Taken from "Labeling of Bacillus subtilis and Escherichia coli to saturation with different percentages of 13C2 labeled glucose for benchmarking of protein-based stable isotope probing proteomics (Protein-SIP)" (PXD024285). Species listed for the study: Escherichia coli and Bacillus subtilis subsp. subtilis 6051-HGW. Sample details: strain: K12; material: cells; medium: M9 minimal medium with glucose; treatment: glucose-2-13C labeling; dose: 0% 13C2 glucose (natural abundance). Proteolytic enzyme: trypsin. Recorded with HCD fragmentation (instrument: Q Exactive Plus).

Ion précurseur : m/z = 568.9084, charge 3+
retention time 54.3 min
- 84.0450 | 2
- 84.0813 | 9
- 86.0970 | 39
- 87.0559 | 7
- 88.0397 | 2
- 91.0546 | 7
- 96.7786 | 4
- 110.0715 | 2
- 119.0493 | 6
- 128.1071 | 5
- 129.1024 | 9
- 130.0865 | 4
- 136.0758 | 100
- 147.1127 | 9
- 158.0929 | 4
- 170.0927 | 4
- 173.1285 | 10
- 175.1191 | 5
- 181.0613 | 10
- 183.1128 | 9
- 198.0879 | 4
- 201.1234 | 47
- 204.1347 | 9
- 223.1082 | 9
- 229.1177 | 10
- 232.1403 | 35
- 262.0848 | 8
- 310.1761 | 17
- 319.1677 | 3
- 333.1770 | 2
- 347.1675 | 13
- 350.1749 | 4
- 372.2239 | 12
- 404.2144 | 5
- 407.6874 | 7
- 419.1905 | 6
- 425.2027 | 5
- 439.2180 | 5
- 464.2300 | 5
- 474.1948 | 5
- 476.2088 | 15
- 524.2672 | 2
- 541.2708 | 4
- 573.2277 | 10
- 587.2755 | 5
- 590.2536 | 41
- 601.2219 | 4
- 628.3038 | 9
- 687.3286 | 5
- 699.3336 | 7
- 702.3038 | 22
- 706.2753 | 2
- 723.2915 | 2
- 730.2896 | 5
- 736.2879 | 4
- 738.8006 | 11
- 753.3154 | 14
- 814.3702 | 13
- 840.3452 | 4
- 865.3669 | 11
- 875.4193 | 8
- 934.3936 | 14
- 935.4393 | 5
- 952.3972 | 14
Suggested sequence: DLSRDDYSYNEDGR
Conf.: near certain
Modifications: none | Calculated monoisotopic mass: 1703.7023 Da | Intensity explained: 64% | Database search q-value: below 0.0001 | From protein: Colicin I receptor (cirA, P17315) | Protein's organism: Escherichia coli | Neutral mass: 1703.703 Da | Order not shown by the fragments: D1-L2, S3-D5
Peak identities: 136.08 = Imm-Y | 201.12 = a2 | 590.25 = y5 | 86.10 = Imm-L/I | 232.14 = y2 | 702.30 = b6 | 476.21 = y4 | 753.32 = y6 | 952.40 = b8 | 934.39 = b8-H2O | 347.17 = y3 | 738.80 = y12++ | 865.37 = b7 | 573.23 = y5-NH3 | 229.12 = b2 | 87.06 = Imm-N | 474.19 = internal SRDD | 175.12 = y1 | 587.28 = b5 | 730.29 = y12-NH3++ | 158.09 = y1-NH3 | 840.35 = y7 | 736.29 = y6-NH3 | 88.04 = a1 | 84.05 = Imm-E-H2O